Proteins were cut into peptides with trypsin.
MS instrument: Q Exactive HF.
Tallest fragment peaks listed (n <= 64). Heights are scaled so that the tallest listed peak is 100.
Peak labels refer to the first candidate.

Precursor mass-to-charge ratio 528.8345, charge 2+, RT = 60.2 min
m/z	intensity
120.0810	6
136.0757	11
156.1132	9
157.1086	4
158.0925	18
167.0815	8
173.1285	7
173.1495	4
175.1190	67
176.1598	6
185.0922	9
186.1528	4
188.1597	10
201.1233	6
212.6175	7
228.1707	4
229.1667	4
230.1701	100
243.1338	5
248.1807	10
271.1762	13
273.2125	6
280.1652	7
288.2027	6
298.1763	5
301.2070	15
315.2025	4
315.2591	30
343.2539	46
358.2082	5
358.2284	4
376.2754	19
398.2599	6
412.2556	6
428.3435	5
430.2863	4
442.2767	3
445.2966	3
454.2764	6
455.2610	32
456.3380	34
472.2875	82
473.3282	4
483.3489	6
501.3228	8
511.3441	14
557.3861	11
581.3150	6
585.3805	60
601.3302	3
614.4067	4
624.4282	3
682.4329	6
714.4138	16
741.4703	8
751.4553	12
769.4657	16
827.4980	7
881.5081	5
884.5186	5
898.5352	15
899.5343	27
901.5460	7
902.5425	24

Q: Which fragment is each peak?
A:
* 175.1190 = y1
* 288.2027 = y2
* 472.2875 = y4
* 601.3302 = y5
* 714.4138 = y6
* 343.2539 = b1
* 456.3380 = b2
* 585.3805 = b3
* 682.4329 = b4
* 769.4657 = b5
* 157.1086 = y1-H2O
* 158.0925 = y1-NH3
* 271.1762 = y2-NH3
* 358.2082 = y3-NH3
* 454.2764 = y4-H2O
* 455.2610 = y4-NH3
* 751.4553 = b5-H2O
* 315.2591 = a1
* 428.3435 = a2
* 557.3861 = a3
* 741.4703 = a5
* 167.0815 = int PS-H2O
* 173.1285 = int SL-CO
* 185.0922 = int PS
* 201.1233 = int SL
* 243.1338 = int IE
* 280.1652 = int PSL-H2O
* 298.1763 = int PSL
* 230.1701 = cleaved tag

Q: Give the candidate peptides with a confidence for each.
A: (tmt)-IIEPSLR
Conf.: 98%

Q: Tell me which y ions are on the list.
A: y1, y2, y4, y5 and y6.

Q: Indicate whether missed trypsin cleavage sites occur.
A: No.

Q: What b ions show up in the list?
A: b1, b2, b3, b4 and b5.

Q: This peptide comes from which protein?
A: Ubiquitin-ribosomal protein eL40 fusion protein (Uba52, P62984), residues 77 to 83 (not unique: other genes encoding it, 2).